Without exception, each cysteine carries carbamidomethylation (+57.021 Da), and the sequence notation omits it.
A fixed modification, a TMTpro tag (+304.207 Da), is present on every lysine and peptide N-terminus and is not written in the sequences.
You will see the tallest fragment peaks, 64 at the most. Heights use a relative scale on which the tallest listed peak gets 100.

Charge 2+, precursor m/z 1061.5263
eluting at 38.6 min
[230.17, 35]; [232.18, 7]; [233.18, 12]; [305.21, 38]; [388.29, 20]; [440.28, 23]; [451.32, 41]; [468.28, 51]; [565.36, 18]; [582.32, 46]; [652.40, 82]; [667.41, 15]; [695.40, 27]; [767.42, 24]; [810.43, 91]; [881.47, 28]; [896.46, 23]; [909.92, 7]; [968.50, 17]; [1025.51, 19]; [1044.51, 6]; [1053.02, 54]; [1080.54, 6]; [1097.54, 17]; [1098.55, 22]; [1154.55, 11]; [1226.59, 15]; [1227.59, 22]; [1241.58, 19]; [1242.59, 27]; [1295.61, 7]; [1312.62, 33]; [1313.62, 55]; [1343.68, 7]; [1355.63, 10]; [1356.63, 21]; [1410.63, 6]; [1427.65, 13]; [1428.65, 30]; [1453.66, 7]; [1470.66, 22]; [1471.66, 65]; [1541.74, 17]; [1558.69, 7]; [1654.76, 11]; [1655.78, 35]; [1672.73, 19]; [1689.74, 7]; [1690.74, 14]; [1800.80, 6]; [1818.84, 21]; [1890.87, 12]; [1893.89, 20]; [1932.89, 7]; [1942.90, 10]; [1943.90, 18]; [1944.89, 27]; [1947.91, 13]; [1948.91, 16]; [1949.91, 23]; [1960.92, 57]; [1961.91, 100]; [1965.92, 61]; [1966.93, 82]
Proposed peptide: YNLDASEEEDSNK (confidence 0.99)
Theoretical neutral mass: 2121.0359 Da
Explained intensity: 49%
Bond coverage: 12 of 12
Organism: Mus musculus
Residues the ladder does not order: none
Marked peaks: 451.32: y1; 565.36: y2; 652.40: y3; 767.42: y4; 896.46: y5; 1025.51: y6; 1154.55: y7; 1241.58: y8; 1312.62: y9; 1427.65: y10; 1654.76: y12; 468.28: b1; 582.32: b2; 695.40: b3; 810.43: b4; 881.47: b5; 968.50: b6; 1097.54: b7; 1226.59: b8; 1355.63: b9; 1470.66: b10; 440.28: a1; 667.41: a3; 1053.02: parent-NH3++; 305.21: cleaved tag; 1098.55: b7 isotope; 1227.59: b8 isotope; 1242.59: y8 isotope

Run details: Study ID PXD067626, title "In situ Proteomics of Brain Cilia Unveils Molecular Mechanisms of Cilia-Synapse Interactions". The sample is from Mus musculus. Sample details: extract: streptavidin-enriched biotinylated proteins; fraction: fraction 3. Digestion of the proteins employed trypsin. Fragmentation type: HCD.